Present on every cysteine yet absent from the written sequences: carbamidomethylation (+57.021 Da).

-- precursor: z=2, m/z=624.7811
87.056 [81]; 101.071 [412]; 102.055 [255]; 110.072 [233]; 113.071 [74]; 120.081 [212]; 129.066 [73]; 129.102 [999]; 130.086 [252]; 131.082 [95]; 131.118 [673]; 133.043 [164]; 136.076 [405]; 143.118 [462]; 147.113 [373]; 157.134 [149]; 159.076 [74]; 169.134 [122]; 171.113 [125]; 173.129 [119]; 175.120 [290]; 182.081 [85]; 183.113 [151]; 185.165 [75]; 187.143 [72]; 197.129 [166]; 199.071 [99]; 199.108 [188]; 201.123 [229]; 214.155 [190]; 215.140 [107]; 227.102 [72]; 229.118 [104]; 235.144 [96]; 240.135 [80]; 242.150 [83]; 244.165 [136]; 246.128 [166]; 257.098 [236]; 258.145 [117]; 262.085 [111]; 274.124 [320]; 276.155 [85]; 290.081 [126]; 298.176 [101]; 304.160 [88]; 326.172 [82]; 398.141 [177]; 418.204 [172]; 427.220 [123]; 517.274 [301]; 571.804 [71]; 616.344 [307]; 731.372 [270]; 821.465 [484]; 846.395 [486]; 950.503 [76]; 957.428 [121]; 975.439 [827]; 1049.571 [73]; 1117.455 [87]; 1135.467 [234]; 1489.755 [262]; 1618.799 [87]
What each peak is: {"87.056": "imm N", "102.055": "imm E", "133.043": "imm C(cam)", "175.120": "y1+", "246.128": "a2+", "274.124": "b2+", "304.160": "y2+", "418.204": "y3+", "517.274": "y4+", "616.344": "y5+", "731.372": "y6+", "846.395": "y7+", "957.428": "y8-H2O+", "975.439": "y8+", "1117.455": "y9-H2O+", "1135.467": "y9+"}
Peptide call: LCEDDVVNER, 0.99
Chemical formula: C49H81N15O21S | Error: +1.9 ppm | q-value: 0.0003 | Source protein: Ubiquitin-like modifier-activating enzyme 6 (Uba6, Q8C7R4) | Observed mass: 1247.548 Da | Stretches of unproven order: none

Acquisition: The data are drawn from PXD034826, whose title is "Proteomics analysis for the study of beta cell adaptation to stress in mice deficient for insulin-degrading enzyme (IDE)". Sample origin: Mus musculus. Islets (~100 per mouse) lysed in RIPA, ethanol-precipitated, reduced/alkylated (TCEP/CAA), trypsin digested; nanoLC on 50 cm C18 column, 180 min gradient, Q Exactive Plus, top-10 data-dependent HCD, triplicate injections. The sample: strain: NOD; material: pancreatic islets. Enzyme used for proteolysis: trypsin. Processing: isotope clusters collapsed and converted to charge 1; other peaks left as measured.